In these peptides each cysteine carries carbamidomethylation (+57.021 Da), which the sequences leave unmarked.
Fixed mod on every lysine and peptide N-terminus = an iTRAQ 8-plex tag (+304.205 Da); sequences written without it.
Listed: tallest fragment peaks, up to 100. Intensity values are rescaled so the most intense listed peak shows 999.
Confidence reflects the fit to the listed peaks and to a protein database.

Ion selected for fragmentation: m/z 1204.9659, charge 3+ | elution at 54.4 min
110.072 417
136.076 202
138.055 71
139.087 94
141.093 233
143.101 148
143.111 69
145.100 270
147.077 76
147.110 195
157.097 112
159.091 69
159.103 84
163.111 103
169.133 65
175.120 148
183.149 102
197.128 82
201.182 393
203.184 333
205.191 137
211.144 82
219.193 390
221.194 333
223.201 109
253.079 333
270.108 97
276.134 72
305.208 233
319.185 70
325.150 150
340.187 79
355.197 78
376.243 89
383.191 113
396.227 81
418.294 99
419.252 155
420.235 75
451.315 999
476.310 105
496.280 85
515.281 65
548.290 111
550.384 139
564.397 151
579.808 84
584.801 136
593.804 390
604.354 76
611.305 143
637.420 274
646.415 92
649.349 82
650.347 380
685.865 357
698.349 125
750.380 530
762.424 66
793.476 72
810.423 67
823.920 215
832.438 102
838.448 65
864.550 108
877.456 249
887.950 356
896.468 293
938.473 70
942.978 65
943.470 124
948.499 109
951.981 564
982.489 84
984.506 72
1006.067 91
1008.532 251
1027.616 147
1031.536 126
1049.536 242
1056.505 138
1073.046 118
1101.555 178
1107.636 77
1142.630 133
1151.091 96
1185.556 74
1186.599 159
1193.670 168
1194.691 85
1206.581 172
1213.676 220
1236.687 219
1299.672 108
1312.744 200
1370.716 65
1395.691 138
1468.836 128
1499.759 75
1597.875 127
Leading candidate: NETLDATHLAEFQQIEGVVADYNLSVK
Assignment confidence: very high, 99%
Close rivals: none close
Formula: C146[13C]14H254N40[15N]2O52 | Precursor mass error: -4.8 ppm | Bond coverage: 25 of 26 | From protein: phenylalanine--tRNA ligase (C7M84_002365, A0A3R7N700) | Residues: 247-273 | Organism: Penaeus vannamei | Precursor neutral mass: 3611.876 Da
Annotated peaks:
451.315: y1
550.384: y2
637.420: y3
864.550: y5
1027.616: y6
1142.630: y7
1213.676: y8
1312.744: y9
1468.836: y11
1597.875: y12
419.252: b1
548.290: b2
649.349: b3
762.424: b4
877.456: b5
948.499: b6
1049.536: b7
1186.599: b8
593.804: b8^2+
1299.672: b9
650.347: b9^2+
1370.716: b10
685.865: b10^2+
1499.759: b11
750.380: b11^2+
823.920: b12^2+
887.950: b13^2+
951.981: b14^2+
1008.532: b15^2+
1073.046: b16^2+
1101.555: b17^2+
1151.091: b18^2+
1031.536: b7-H2O
584.801: b8-H2O^2+
942.978: b14-H2O^2+
943.470: b14-NH3^2+
157.097: internal GV
276.134: internal FQ
110.072: immonium H
136.076: immonium Y

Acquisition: This one is from Penaeus vannamei. The sample: material: hepatopancreas; treatment: white spot syndrome virus infection; time: 12 h post infection. Proteolysis: trypsin. Note that the instrument was Q Exactive HF.